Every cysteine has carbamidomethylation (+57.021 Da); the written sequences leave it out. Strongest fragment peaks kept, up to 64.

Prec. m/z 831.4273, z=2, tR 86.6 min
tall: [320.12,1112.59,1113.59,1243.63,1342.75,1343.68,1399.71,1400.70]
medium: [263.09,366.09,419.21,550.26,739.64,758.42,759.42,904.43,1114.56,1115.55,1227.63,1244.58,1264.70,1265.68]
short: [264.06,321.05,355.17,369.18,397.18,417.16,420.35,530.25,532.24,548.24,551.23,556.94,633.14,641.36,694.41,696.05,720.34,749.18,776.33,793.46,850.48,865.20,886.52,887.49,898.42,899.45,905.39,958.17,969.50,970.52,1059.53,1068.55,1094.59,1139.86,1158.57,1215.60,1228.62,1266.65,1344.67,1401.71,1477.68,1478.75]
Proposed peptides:
1) AISYDPEKPLEVGPF (confidence 99%)
Modifications: none; Elemental formula: C78H116N16O24; Theoretical neutral mass: 1660.8348 Da; Taxon: Thermaerobacillus caldiproteolyticus; Measured neutral mass: 1660.840 Da; Residues whose order the peaks leave open: A1-I2, P6-E7, P9-L10, P14-F15
Peak identities: 263.09 y2, 320.12 y3, 419.21 y4, 548.24 y5, 758.42 y7, 886.52 y8, 1112.59 y10, 556.94 y10^2, 1227.63 y11, 696.05 y12^2, 1477.68 y13, 739.64 y13^2, 550.26 b5, 776.33 b7, 904.43 b8, 1243.63 b11, 1342.75 b12, 1399.71 b13, 530.25 y5-H2O, 1094.59 y10-H2O, 417.16 b4-H2O, 532.24 b5-H2O, 1215.60 a11, 420.35 y4 isotope, 551.23 b5 isotope, 759.42 y7 isotope, 905.39 b8 isotope, 1113.59 y10 isotope, 1228.62 y11 isotope, 1244.58 b11 isotope, 1343.68 b12 isotope, 1400.70 b13 isotope

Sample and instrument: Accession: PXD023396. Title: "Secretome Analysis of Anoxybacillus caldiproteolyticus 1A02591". Organism(s): Thermaerobacillus caldiproteolyticus. Recorded for this sample: strain: 1A02591; material: culture supernatant (secretome); medium: casein medium (0.3% casein, 0.2% yeast extract, artificial seawater, pH 7.5); time: 12 h growth at 55°C; extract: TCA/acetone precipitated proteins, trypsin digest; genome: JAEILW000000000. The peptides result from digestion with trypsin. Mass spectrometer LTQ Orbitrap Elite, fragmentation CID. Low-resolution MS/MS; allow 0.5 m/z on fragment masses.